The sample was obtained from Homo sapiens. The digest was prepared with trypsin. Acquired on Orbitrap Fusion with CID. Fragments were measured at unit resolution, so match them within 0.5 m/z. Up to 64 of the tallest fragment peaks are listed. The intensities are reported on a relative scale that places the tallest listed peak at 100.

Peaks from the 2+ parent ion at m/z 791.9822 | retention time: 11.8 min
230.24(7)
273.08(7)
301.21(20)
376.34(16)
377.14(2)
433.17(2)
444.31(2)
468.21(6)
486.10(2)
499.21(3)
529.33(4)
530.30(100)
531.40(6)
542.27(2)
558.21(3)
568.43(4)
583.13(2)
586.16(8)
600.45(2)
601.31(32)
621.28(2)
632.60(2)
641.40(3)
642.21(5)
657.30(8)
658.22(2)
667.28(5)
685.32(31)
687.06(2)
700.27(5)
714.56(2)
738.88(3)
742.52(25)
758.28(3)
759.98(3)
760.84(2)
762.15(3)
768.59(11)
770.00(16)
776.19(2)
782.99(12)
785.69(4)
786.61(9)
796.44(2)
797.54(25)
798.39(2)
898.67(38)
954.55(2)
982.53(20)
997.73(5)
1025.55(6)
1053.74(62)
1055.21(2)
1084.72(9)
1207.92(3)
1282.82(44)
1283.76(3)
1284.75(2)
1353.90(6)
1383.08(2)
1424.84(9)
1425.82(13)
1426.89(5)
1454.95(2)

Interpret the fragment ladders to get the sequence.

Precursor (2+) at m/z 791.9822: neutral mass 1581.950 Da.

y ions, from the C-terminus, starting at water plus a proton (19.018):
y1 376.34: +357.32 = K(+229.16)
y2 433.17: +56.83 = G
y3 530.30: +97.13 = P
y4 601.31: +71.01 = A
y6 797.54: +196.23 = possibly P + V
y7 898.67: +101.13 = T
y8 997.73: +99.06 = V
y9 1084.72: +86.99 = S
y11 1282.82: +198.10 = possibly P + T, or V + V
Remainder from the last y ion to MH+: 300.14 = A with the terminal +229.16

b ions, from the N-terminus, starting at a proton (1.007):
b1 301.21: +300.20 = A with the terminal +229.16
b? 586.16: +284.95 = possibly E + R, or V + W
b? 685.32: +99.16 = V
b? 786.61: +101.29 = T
b? 982.53: +195.92 = possibly P + V
b? 1053.74: +71.21 = A
b? 1207.92: +154.18 = possibly G + P
What remains between the final b ion and the whole peptide (MH+, less water)? 357.03 = K(+229.16)

Putting the steps together: (tmt)-A[198.10]SVT[195.92]APGK(tmt). This is not a full sequence.

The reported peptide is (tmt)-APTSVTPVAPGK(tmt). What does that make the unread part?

198.10 = PT (calculated 198.100)
195.92 = PV (calculated 196.121)
Calculated mass 1581.950 Da; observed 1581.950 Da.

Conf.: 99%
Assignments:
- 376.34: y1
- 433.17: y2
- 530.30: y3
- 601.31: y4
- 797.54: y6
- 898.67: y7
- 997.73: y8
- 1084.72: y9
- 1282.82: y11
- 642.21: y11++
- 301.21: b1
- 586.16: b4
- 685.32: b5
- 786.61: b6
- 982.53: b8
- 1053.74: b9
- 1207.92: b11
- 568.43: b4-H2O
- 768.59: b6-H2O
- 657.30: a5
- 954.55: a8
- 782.99: precursor-H2O++
- 377.14: y1 isotope
- 531.40: y3 isotope
- 798.39: y6 isotope
- 1283.76: y11 isotope